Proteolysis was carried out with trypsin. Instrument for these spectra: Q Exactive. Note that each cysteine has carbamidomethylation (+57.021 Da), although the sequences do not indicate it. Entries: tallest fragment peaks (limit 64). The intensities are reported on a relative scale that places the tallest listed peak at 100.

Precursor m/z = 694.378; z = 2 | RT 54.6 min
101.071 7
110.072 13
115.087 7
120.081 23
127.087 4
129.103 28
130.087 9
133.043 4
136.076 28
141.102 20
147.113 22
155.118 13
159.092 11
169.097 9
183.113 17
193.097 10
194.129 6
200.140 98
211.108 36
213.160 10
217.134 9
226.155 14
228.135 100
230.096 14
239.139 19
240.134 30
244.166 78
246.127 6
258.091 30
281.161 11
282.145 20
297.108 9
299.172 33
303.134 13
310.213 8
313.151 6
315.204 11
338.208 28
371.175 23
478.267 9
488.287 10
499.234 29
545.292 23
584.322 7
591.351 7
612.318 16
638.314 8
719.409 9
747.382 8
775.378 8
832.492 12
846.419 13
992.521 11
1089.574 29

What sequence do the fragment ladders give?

Precursor m/z = 694.378, charge = 2+, neutral mass = 1386.741 Da.

y ions read from the C-terminal end; the starting point is water plus a proton (19.018):
y1 147.113: +128.095 = K
y2 244.166: +97.053 = P
y3 315.204: +71.038 = A
y4 478.267: +163.063 = Y
y5 591.351: +113.084 = L/I
y6 719.409: +128.058 = Q
y7 832.492: +113.083 = L/I
y8 992.521: +160.029 = C(+57.02)
y9 1089.574: +97.053 = P
End of the y ladder to MH+: 298.17 = a gap, not read here

b fragments, read from the N-terminus, starting with one proton (1.007):
b2 228.135: +227.128 = a mass that would fit A + R, or L/I + N, or Q + V
b3 299.172: +71.037 = A

From these steps alone: [227.128]APCLQLYAPK. L = Leu or Ile.

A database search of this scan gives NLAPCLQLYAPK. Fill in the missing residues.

227.128 Da is NL, whose residues add up to 227.127.
Whole peptide: calculated 1386.733 Da, measured 1386.741.

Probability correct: 0.99
Explained peaks:
* 101.071 = imm(Q)
* 129.103 = y1-18
* 130.087 = y1-17
* 133.043 = imm(C(cam))
* 136.076 = imm(Y)
* 141.102 = internal AP-28
* 147.113 = y1
* 169.097 = internal AP
* 200.140 = a2
* 211.108 = b2-17
* 226.155 = y2-18
* 228.135 = b2
* 230.096 = internal PC-28
* 244.166 = y2
* 258.091 = internal PC
* 281.161 = b3-18
* 282.145 = b3-17
* 299.172 = b3
* 315.204 = y3
* 371.175 = internal PCL
* 478.267 = y4
* 499.234 = internal PCLQ
* 545.292 = y9^2
* 591.351 = y5
* 612.318 = internal PCLQL
* 719.409 = y6
* 775.378 = internal PCLQLY
* 832.492 = y7
* 992.521 = y8
* 1089.574 = y9